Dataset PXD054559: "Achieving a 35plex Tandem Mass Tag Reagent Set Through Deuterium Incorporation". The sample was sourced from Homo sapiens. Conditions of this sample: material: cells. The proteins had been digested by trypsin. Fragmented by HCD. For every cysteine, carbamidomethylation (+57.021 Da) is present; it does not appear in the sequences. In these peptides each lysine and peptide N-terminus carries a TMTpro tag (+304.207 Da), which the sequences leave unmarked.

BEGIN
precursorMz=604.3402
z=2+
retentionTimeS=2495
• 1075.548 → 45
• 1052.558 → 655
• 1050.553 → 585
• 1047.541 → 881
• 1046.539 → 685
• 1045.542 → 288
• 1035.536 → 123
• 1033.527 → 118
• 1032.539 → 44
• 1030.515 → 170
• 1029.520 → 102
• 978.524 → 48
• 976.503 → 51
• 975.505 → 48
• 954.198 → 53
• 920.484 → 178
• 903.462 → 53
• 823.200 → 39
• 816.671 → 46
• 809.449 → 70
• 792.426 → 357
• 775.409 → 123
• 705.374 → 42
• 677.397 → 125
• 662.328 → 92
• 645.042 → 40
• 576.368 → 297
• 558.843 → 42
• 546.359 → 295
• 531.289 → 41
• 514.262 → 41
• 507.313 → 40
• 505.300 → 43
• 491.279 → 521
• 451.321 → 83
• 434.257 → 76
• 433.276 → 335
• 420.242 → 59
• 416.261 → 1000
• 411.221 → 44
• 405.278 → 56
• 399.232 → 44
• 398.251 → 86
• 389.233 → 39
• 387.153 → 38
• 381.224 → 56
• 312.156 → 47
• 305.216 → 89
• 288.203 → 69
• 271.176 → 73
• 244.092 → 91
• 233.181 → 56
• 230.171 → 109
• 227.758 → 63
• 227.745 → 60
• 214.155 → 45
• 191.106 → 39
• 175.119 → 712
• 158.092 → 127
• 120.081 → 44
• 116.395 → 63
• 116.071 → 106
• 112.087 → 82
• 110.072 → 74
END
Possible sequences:
1. QIMDQLR, probability 90%
Modified residues: only the fixed ones
Formula: C45[13C]7H91N13[15N]2O15S
Calculated mass: 1206.6715 Da
Backbone bonds with an ion: 6 of 6
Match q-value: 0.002
Protein match: Mediator of RNA polymerase II transcription subunit 30 (MED30, Q96HR3)
Neutral mass: 1206.666 Da
Fragment assignments: 175.119 [y1], 288.203 [y2], 416.261 [y3], 531.289 [y4], 662.328 [y5], 775.409 [y6], 433.276 [b1], 546.359 [b2], 677.397 [b3], 792.426 [b4], 920.484 [b5], 158.092 [y1-NH3], 271.176 [y2-NH3], 398.251 [y3-H2O], 399.232 [y3-NH3], 514.262 [y4-NH3], 903.462 [b5-NH3], 405.278 [a1], 112.087 [immonium R-NH3], 305.216 [whole tag]